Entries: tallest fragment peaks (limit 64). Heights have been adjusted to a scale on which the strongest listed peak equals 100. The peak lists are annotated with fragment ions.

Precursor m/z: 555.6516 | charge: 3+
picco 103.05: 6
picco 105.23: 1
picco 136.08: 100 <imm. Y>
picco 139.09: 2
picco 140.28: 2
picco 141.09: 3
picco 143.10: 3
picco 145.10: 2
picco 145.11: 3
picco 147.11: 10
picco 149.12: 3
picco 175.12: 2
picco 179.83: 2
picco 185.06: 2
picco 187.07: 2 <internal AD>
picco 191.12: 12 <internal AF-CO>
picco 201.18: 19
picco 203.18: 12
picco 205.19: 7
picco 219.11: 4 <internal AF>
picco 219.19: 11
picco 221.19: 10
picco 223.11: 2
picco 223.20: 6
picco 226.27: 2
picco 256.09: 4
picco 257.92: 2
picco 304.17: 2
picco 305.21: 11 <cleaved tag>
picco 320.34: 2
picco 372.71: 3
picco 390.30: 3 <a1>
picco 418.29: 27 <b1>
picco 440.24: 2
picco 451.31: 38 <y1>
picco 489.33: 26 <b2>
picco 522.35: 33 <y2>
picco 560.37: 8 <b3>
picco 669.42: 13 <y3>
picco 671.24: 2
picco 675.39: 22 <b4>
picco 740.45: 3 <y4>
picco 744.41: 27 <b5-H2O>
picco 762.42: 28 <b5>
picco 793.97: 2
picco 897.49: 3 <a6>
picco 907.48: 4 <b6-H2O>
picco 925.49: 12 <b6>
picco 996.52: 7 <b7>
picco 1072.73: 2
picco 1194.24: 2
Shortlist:
1) [+304.2054]-LAADSYAFAK[+304.2054] (confidence 99%)
Elemental formula: C63[13C]14H121N17[15N]2O21; Monoisotopic mass: 1663.9395 Da; Precursor mass error: -3.9 ppm; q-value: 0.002; From protein: Peridinin-chlorophyll a-binding protein (PCP, A0A2U8YM09); Order taken from the database: none

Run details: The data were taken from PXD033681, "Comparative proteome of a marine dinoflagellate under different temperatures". Source organism: Prorocentrum donghaiense. Peptides were generated by digestion with trypsin. Setup: Q Exactive, HCD.